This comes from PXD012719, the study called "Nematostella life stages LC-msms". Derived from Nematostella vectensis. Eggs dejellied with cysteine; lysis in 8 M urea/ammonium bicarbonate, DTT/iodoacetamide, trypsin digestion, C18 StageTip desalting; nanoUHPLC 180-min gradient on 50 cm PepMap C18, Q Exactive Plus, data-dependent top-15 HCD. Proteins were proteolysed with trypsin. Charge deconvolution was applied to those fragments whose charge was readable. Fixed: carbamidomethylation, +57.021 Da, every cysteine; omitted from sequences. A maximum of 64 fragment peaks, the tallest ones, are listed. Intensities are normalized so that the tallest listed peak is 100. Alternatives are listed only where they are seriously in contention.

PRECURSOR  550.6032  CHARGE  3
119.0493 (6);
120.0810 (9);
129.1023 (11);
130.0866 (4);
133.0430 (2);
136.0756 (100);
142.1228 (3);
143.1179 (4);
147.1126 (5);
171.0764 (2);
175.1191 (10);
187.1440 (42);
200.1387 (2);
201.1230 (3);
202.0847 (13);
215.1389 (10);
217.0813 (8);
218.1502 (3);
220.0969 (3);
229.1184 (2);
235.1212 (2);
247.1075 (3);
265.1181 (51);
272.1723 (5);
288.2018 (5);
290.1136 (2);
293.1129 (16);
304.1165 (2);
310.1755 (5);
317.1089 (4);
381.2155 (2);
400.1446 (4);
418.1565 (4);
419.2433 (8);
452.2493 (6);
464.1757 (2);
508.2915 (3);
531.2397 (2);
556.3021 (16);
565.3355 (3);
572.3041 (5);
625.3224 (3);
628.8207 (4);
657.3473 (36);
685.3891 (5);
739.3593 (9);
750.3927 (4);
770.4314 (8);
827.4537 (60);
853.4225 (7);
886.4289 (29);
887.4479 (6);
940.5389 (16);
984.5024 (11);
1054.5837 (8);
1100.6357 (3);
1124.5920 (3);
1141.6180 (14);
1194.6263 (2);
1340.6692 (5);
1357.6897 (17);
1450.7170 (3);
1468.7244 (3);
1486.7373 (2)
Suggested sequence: YETDSNLGITHMLR
Conf.: 99%
PTMs: none
Precursor mass error: -0.1 ppm
Intensity explained: 69%
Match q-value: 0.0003
Order taken from the database: none
Matched peaks:
| m/z | ion |
|---|---|
| 136.0756 | Imm-Y |
| 175.1191 | y1 |
| 187.1440 | int IT-CO |
| 215.1389 | int IT |
| 217.0813 | int TD |
| 265.1181 | a2 |
| 288.2018 | y2 |
| 293.1129 | b2 |
| 304.1165 | int TDS |
| 317.1089 | int DSN |
| 418.1565 | int TDSN |
| 419.2433 | y3 |
| 556.3021 | y4 |
| 628.8207 | y11++ |
| 657.3473 | y5 |
| 770.4314 | y6 |
| 827.4537 | y7 |
| 940.5389 | y8 |
| 1054.5837 | y9 |
| 1124.5920 | y10-NH3 |
| 1141.6180 | y10 |
| 1340.6692 | y12-NH3 |
| 1357.6897 | y12 |
| 1468.7244 | y13-H2O |
| 1486.7373 | y13 |